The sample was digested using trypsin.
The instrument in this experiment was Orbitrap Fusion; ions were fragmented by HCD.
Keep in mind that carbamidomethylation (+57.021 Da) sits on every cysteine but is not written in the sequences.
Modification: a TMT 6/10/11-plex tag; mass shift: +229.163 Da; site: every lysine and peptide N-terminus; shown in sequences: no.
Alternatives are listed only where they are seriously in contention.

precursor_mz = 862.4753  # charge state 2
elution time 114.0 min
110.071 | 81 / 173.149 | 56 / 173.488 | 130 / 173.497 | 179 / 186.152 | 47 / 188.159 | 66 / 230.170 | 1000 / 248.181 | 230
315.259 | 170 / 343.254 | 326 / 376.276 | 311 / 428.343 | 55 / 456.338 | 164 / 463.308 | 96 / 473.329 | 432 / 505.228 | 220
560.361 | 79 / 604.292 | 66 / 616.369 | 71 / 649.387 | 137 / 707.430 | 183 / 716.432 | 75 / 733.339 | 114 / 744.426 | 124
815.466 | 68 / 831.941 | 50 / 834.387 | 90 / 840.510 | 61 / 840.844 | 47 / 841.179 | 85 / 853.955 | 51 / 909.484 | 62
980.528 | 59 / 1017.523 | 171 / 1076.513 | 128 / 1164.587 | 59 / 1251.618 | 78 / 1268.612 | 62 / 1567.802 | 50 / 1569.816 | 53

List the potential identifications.
LICQASDFSPK 0.99

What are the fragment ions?
whole tag at 230.170; a1 at 315.259; b1 at 343.254; y1 at 376.276; a2 at 428.343; b2 at 456.338; y2 at 473.329; y3 at 560.361; b3 at 616.369; y4 at 707.430; a4 at 716.432; b4 at 744.426; b5 at 815.466; y6 at 909.484; y7 at 980.528; b7 at 1017.523; b8 at 1164.587; b9 at 1251.618; y9 at 1268.612
Another precursor seems to contribute: CDVETLEWSK, charge 2, m/z 862.94; its peaks: y2 at 463.308; b2 at 505.228; b3 at 604.292; y3 at 649.387; b4 at 733.339; b5 at 834.387; b7 at 1076.513